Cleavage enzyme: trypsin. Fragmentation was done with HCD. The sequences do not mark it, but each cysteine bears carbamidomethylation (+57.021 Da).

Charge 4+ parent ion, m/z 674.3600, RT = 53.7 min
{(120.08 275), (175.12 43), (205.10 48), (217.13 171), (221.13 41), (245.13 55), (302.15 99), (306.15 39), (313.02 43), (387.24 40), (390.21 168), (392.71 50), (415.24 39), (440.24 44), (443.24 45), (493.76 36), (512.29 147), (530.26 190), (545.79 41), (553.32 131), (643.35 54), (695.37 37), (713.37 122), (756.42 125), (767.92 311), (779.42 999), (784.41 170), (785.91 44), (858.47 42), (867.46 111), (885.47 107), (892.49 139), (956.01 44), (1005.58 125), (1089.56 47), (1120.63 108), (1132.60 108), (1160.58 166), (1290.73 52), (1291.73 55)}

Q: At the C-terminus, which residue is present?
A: Arginine, symbol R.

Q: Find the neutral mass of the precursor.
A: 2693.411 Da [(m/z − 1.00728) × 4].

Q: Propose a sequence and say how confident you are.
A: MLRPNTATFGAPFGLDLLPELHQR [confident]

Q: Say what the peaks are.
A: 120.08 imm. F; 175.12 y1; 205.10 int. FG; 217.13 a2; 245.13 b2; 302.15 int. PFG; 306.15 int. TFG; 390.21 y6^2+; 392.71 b7^2+; 415.24 int. PFGL; 440.24 y3; 443.24 b8^2+; 512.29 y13^3+; 530.26 int. PFGLD; 553.32 y4; 643.35 int. PFGLDL; 695.37 b6-18; 713.37 b6; 756.42 a7; 767.92 y13^2+; 779.42 y6; 784.41 b7; 867.46 b8-18; 885.47 b8; 892.49 y7; 956.01 y17^2+; 1005.58 y8; 1089.56 b10; 1120.63 y9; 1132.60 a11; 1160.58 b11; 1290.73 y11; 1291.73 y11 isotope

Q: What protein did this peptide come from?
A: Glycoprotein endo-alpha-1,2-mannosidase (MANEA, Q5SRI9), residues 28 to 51.

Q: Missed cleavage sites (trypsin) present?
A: None.